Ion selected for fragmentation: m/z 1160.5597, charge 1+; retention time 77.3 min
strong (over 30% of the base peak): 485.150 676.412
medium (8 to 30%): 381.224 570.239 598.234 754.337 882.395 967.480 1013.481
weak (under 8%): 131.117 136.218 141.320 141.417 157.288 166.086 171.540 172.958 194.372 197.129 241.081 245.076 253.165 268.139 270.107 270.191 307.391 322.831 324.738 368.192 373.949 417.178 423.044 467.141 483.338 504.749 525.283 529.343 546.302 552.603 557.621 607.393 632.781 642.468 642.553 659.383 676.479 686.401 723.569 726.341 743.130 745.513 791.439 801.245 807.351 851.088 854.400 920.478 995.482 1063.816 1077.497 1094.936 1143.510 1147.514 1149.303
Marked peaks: 166.086 y1 | 241.081 b2 | 245.076 ED internal | 270.191 LR internal | 467.141 b4-H2O | 485.150 b4 | 546.302 y4-NH3 | 570.239 a5 | 598.234 b5 | 659.383 y5-NH3 | 676.412 y5 | 726.341 a6 | 754.337 b6 | 791.439 y6 | 854.400 a7 | 882.395 b7 | 920.478 y7 | 967.480 a8 | 995.482 b8
Sequence: [-17.0265]-QEEDLRQIF
ID confidence: high
PTMs: cyclisation to pyroglutamate on the N-terminus
Error: +1.3 ppm
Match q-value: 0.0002
Taxon: Homo sapiens
Neutral mass: 1159.552 Da

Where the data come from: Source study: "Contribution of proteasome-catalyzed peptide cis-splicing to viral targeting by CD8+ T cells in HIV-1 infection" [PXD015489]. The specimen is from Homo sapiens. Sample details: strain: C8166; material: T cell line cells; treatment: HIV-1 IIIB infection; extract: HLA class I-bound peptides (W6/32 immunoprecipitation). No protease was used to prepare these peptides. MS used: Orbitrap Fusion Lumos.